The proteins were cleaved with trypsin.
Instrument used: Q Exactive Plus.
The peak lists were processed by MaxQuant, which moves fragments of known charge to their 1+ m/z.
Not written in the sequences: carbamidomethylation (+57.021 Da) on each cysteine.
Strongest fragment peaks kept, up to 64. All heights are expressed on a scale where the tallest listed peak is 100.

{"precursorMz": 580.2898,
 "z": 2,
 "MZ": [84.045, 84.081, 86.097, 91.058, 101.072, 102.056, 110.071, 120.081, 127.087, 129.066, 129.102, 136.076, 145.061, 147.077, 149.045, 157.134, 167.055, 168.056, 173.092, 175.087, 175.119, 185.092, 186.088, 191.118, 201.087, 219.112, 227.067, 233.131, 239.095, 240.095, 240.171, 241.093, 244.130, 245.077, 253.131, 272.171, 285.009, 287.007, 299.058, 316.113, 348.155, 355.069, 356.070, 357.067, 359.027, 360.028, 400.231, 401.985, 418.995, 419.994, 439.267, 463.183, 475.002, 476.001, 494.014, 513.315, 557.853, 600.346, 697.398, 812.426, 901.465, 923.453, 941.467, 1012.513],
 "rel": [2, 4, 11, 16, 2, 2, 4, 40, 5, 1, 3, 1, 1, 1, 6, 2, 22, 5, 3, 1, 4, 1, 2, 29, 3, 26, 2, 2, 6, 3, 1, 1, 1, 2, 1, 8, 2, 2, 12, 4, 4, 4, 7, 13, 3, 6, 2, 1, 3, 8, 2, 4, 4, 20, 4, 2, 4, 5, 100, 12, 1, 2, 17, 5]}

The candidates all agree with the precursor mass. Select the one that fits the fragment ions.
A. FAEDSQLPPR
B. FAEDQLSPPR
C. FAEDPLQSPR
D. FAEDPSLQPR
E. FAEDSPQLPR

FAEDPSLQPR, listed as D. Totals of matched b and y ions: 9 for A, 9 for B, 10 for C, 12 for D and 10 for E.

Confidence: very high
Ions assigned:
mz,ion
175.119,y1 +R
272.171,y2 +P
400.231,y3 +Q
513.315,y4 +L
600.346,y5 +S
697.398,y6 +P
812.426,y7 +D
941.467,y8 +E
1012.513,y9 +A
219.112,b2 +FA
348.155,b3 +E
463.183,b4 +D
923.453,y8-H2O
191.118,a2
173.092,int(AE-CO)
185.092,int(PS)
201.087,int(AE)
227.067,int(ED-H2O)
245.077,int(ED)
316.113,int(AED)
84.045,E-H2O immonium
86.097,L/I immonium
101.072,Q immonium
102.056,E immonium
120.081,F immonium